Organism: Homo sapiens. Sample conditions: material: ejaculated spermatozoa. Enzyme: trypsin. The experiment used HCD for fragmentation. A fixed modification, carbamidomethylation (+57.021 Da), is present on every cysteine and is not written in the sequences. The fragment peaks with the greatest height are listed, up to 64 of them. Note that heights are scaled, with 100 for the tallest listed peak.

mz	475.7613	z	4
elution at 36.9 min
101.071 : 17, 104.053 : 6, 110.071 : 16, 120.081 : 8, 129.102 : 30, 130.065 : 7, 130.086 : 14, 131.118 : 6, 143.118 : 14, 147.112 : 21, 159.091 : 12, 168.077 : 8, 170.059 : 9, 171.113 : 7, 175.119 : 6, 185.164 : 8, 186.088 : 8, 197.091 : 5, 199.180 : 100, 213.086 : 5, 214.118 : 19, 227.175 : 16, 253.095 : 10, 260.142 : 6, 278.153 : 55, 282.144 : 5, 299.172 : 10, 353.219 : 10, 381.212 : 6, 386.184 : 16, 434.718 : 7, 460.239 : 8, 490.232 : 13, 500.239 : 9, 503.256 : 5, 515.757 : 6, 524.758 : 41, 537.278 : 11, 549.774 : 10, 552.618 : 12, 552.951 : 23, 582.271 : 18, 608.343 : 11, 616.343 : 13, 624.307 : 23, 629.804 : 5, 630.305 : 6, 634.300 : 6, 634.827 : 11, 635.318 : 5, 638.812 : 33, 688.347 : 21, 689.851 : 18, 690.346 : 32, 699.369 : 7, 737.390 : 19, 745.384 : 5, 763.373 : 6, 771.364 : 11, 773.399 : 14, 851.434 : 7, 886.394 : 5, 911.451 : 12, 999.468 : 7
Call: LIQGLVLDHGARHPDMK
Assignment confidence: 0.99
Chemical formula: C83H138N26O23S
Monoisotopic mass: 1899.0149 Da
Precursor error: +0.6 ppm
Taxon: Homo sapiens
Peak labels:
mz,ion
147.11,y1
278.15,y2
197.09,y3^2
490.23,y4
911.45,y8
524.76,y9^2
582.27,y10^2
638.81,y11^2
688.35,y12^2
773.40,y14^2
227.18,b2
129.10,y1-H2O
130.09,y1-NH3
260.14,y2-H2O
515.76,y9-H2O^2
629.80,y11-H2O^2
630.31,y11-NH3^2
199.18,a2
143.12,internal GL-CO
171.11,internal GL
186.09,internal QG
213.09,internal PD
299.17,internal IQG
101.07,immonium Q
104.05,immonium M
110.07,immonium H